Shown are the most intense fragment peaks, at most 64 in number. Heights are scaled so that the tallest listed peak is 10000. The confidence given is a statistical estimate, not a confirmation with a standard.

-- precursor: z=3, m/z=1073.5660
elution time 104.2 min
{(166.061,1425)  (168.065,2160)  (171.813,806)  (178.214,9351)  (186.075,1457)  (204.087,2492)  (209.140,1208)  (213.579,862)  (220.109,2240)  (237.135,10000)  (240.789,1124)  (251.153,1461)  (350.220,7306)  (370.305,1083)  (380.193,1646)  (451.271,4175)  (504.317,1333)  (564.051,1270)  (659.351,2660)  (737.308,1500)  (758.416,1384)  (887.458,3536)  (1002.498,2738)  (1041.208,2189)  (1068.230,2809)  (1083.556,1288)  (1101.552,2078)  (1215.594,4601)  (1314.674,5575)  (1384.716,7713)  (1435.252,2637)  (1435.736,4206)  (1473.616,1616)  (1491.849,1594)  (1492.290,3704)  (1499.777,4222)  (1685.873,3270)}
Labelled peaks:
ion	m/z
a2	209.140
b2	237.135
int HL	251.153
b3	350.220
b4	451.271
y7	659.351
y8	758.416
y9	887.458
y10	1002.498
y11-H2O	1083.556
y11	1101.552
y12	1215.594
y13	1314.674
y26^2	1384.716
y27^2	1435.252
y15	1499.777
y16	1685.873
Top candidate: VHLTPEEKNAVTTLWGKVNVDEVGGEALGR (prob. 0.90)
PTMs: none
Chemical formula: C141H228N40O46
Monoisotopic mass: 3217.6731 Da
Share of listed intensity explained: 59%
Precursor neutral mass: 3217.676 Da
Order not fixed by the main ion series: V1-H2, P5-L14, G16-K17, G24-R30

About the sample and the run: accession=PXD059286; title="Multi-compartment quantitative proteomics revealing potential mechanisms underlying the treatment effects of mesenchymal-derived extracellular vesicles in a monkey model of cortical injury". Taxonomy: Macaca mulatta. The sample: material: depleted plasma; health: cortical injury of primary motor cortex; time: 14 days after injury (before second infusion). The proteins were cleaved with trypsin. Fragmentation was carried out by HCD, with Orbitrap Fusion Lumos as the instrument.